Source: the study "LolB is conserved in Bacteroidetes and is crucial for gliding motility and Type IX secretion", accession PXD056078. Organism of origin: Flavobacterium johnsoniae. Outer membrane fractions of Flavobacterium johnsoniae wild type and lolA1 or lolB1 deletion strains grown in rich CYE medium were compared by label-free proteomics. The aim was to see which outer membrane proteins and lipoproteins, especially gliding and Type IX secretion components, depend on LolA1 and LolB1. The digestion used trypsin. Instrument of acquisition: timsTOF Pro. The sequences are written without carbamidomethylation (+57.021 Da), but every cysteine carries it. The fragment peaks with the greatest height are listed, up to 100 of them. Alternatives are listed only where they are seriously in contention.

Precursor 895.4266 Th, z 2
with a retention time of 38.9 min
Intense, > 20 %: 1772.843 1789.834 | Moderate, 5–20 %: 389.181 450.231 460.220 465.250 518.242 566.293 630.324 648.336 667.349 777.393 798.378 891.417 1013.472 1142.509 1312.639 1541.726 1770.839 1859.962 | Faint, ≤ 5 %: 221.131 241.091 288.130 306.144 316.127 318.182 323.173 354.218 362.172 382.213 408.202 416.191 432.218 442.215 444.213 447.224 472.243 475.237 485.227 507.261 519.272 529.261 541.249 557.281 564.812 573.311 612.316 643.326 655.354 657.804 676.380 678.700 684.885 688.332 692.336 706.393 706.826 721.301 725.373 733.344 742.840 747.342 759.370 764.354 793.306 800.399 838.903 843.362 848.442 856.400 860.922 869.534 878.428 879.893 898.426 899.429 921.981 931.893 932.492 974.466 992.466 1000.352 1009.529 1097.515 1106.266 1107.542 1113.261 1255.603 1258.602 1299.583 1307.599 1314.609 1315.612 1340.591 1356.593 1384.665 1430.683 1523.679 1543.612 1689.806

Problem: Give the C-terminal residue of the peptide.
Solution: Lysine, K.

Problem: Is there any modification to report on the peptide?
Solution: No, there is none to report.

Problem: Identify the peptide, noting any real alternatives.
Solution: TFGTAGLENTMTTFNGK (confidence 0.99)

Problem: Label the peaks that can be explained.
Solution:
m/z 318.182: y3 +NGK
m/z 465.250: y4 +F
m/z 566.293: y5 +T
m/z 667.349: y6 +T
m/z 798.378: y7 +M
m/z 899.429: y8 +T
m/z 1013.472: y9 +N
m/z 1142.509: y10 +E
m/z 1255.603: y11 +L
m/z 1312.639: y12 +G
m/z 692.336: y13++ +A
m/z 1541.726: y15 +GT
m/z 306.144: b3 +TFG
m/z 648.336: b7
m/z 777.393: b8 +E
m/z 891.417: b9 +N
m/z 992.466: b10 +T
m/z 288.130: b3-H2O
m/z 389.181: b4-H2O
m/z 460.220: b5-H2O
m/z 630.324: b7-H2O
m/z 759.370: b8-H2O
m/z 974.466: b10-H2O
m/z 1307.599: b13-H2O
m/z 221.131: a2
m/z 1789.834: p

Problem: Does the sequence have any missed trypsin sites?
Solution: None present.

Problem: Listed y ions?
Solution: y3, y4, y5, y6, y7, y8, y9, y10, y11, y12, y13 and y15.